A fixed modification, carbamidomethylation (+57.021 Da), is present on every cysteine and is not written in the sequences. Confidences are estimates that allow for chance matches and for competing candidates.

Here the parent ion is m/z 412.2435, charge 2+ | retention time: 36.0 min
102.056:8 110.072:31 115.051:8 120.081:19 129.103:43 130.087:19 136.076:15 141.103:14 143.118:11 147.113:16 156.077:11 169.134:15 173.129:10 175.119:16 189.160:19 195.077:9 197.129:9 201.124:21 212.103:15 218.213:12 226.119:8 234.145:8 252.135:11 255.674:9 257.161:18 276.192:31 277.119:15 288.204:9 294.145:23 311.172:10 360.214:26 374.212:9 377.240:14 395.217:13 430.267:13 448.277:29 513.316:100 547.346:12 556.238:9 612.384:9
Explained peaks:
175.119,y1 +R
288.204,y2 +L
513.316,y4 +PQ
257.161,y4++
612.384,y5 +V
212.103,b2 +NP
311.172,b3 +V
195.077,b2-NH3
294.145,b3-NH3
Leading candidate: NPVPQLR, probable
Formula: C36H62N12O10
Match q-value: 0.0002
Protein match: DNA-directed RNA polymerase II subunit GRINL1A (POLR2M, P0CAP2)
Protein positions: 241-247
Taxon: Homo sapiens
Order taken from the database: N1-P2, P4-Q5

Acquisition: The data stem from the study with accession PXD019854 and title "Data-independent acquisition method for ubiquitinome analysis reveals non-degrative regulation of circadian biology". Source organism: Homo sapiens. The sample: strain: U2OS; material: cells; treatment: MG132 (proteasome inhibitor); dose: 10 µM; time: 4 h; medium: DMEM with 10% fetal bovine serum; extract: diGly (K-ε-GG) antibody enrichment; fraction: pool P1. The digestion used trypsin. Mass spectrometer: Q Exactive. Fragmentation method: HCD.